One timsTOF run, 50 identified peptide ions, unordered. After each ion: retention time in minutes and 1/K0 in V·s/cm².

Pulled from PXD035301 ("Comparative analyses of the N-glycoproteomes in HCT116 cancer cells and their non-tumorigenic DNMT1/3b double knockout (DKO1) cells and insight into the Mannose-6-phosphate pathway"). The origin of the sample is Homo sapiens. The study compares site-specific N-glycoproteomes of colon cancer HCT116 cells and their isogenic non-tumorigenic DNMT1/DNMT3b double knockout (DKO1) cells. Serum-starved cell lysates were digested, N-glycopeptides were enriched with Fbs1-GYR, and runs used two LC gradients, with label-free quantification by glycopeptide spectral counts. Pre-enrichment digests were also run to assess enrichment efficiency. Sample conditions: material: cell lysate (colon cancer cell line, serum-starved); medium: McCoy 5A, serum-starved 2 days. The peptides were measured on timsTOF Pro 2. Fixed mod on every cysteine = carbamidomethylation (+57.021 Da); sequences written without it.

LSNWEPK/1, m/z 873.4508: 52.0 min, 1/K0 1.055
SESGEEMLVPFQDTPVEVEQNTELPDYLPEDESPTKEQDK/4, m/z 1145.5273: 88.1 min, 1/K0 0.981
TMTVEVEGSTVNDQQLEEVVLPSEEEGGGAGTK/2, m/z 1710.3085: 75.3 min, 1/K0 1.418
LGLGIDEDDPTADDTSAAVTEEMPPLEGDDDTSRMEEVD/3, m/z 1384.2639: 86.4 min, 1/K0 1.177
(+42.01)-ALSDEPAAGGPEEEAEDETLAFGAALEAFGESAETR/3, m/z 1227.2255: 102.3 min, 1/K0 1.168
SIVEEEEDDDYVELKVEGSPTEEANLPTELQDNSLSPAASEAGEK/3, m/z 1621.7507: 79.2 min, 1/K0 1.268
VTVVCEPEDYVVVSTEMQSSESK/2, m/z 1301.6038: 68.5 min, 1/K0 1.282
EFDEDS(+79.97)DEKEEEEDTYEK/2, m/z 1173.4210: 32.5 min, 1/K0 1.138
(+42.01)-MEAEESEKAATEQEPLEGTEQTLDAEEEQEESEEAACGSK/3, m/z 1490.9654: 68.6 min, 1/K0 1.215
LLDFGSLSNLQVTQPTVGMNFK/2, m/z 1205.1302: 93.1 min, 1/K0 1.260
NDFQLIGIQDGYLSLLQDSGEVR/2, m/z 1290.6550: 96.8 min, 1/K0 1.320
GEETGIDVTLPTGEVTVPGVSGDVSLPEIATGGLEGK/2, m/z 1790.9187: 96.4 min, 1/K0 1.461
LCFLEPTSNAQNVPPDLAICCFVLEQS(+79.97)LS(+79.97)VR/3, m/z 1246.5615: 91.9 min, 1/K0 1.115
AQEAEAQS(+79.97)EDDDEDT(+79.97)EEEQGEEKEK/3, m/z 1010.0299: 20.8 min, 1/K0 0.948
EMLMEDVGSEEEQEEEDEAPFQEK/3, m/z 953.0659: 67.3 min, 1/K0 0.961
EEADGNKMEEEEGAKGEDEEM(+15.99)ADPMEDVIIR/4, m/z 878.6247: 58.0 min, 1/K0 0.849
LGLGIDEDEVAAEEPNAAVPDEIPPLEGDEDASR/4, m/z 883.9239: 86.1 min, 1/K0 1.102
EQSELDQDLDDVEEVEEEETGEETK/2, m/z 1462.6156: 77.9 min, 1/K0 1.293
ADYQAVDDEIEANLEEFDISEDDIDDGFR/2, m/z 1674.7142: 97.2 min, 1/K0 1.440
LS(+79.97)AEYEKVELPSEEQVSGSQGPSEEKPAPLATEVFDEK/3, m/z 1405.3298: 73.2 min, 1/K0 1.193
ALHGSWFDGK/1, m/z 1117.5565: 52.1 min, 1/K0 1.045
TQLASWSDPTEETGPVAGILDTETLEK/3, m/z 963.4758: 86.9 min, 1/K0 1.148
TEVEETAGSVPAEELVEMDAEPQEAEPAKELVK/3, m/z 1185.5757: 73.5 min, 1/K0 1.170
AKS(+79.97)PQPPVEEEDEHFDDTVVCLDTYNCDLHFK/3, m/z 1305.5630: 72.2 min, 1/K0 1.144
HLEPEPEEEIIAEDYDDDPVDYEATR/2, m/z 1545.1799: 69.3 min, 1/K0 1.407
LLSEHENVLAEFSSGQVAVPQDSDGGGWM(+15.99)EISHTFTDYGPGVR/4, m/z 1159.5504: 88.4 min, 1/K0 1.002
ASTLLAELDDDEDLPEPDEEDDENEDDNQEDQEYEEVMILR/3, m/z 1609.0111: 95.6 min, 1/K0 1.241
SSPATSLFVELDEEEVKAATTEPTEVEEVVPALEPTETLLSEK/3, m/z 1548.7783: 98.6 min, 1/K0 1.256
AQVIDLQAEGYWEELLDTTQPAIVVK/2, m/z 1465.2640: 98.0 min, 1/K0 1.427
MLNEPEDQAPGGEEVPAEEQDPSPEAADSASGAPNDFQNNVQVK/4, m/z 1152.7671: 61.1 min, 1/K0 0.957
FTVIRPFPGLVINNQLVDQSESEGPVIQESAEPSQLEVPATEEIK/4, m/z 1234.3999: 94.2 min, 1/K0 1.126
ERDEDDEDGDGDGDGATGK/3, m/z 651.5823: 2.6 min, 1/K0 0.776
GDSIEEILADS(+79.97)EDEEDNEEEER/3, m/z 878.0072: 67.8 min, 1/K0 1.026
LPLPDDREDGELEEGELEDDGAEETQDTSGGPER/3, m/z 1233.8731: 60.0 min, 1/K0 1.077
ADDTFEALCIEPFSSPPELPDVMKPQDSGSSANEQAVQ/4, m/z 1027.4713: 95.9 min, 1/K0 0.998
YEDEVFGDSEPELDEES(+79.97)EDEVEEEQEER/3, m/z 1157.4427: 68.4 min, 1/K0 1.053
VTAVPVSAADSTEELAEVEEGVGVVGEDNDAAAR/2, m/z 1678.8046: 84.0 min, 1/K0 1.473
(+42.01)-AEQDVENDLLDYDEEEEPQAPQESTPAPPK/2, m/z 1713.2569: 78.9 min, 1/K0 1.457
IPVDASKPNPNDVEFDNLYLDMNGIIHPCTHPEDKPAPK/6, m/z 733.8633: 75.2 min, 1/K0 0.965
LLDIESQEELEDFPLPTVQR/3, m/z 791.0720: 89.0 min, 1/K0 0.962
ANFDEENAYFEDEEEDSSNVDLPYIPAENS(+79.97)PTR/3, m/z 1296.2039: 85.8 min, 1/K0 1.125
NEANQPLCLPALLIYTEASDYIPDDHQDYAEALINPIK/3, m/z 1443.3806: 99.5 min, 1/K0 1.229
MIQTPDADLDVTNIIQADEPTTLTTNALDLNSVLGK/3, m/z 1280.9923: 97.9 min, 1/K0 1.139
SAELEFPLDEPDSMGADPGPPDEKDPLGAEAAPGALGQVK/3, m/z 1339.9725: 82.8 min, 1/K0 1.157
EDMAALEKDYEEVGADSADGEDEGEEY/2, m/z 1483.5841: 69.4 min, 1/K0 1.320
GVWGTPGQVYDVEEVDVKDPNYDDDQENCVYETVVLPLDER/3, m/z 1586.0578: 90.9 min, 1/K0 1.231
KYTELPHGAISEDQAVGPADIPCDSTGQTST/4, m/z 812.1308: 54.6 min, 1/K0 0.842
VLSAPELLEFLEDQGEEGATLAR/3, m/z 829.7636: 98.2 min, 1/K0 1.005
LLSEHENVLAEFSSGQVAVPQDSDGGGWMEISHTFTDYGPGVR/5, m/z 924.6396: 92.2 min, 1/K0 1.047
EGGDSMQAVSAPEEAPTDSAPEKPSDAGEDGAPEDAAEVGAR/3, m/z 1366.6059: 49.4 min, 1/K0 1.139